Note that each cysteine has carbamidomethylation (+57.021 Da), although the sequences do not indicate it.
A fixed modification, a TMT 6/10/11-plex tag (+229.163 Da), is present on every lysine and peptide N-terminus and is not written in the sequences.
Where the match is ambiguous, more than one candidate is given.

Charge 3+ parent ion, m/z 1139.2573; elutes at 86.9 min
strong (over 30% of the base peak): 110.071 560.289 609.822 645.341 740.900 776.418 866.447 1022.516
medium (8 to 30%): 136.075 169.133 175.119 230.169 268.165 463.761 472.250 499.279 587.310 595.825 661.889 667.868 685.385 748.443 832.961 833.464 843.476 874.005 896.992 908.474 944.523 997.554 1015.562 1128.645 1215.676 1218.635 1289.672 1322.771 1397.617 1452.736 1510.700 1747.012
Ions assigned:
175.119 → y1 +R
472.250 → y4 +PAE
1397.617 → y13
1510.700 → y14 +L
843.476 → b7
944.523 → b8 +T
1015.562 → b9 +A
1128.645 → b10 +I
1215.676 → b11 +S
740.900 → b13^2+ +HQ
776.418 → b14^2+ +A
832.961 → b15^2+ +I
896.992 → b16^2+ +Q
997.554 → b9-18
667.868 → b12-18^2+
110.071 → H immonium
136.075 → Y immonium
230.169 → intact tag
833.464 → b15^2+ isotope
Ranked matches:
  LAASEAATAISHQAIQILGGMGYVTEMPAER	90%
Modifications: only the fixed ones
Calculated mass: 3414.7479 Da
Mass error: +0.6 ppm
Intensity explained: 45%
Bond coverage: 13 of 30
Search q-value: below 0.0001
Source protein: Short-chain specific acyl-CoA dehydrogenase, mitochondrial (Acads, Q07417)
Protein positions: 350-380
Taxon: Mus musculus

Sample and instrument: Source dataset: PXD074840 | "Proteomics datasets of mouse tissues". The analysed material came from Mus musculus. The proteins were cleaved with trypsin. Instrument: Orbitrap Exploris 240 (fragmentation by HCD).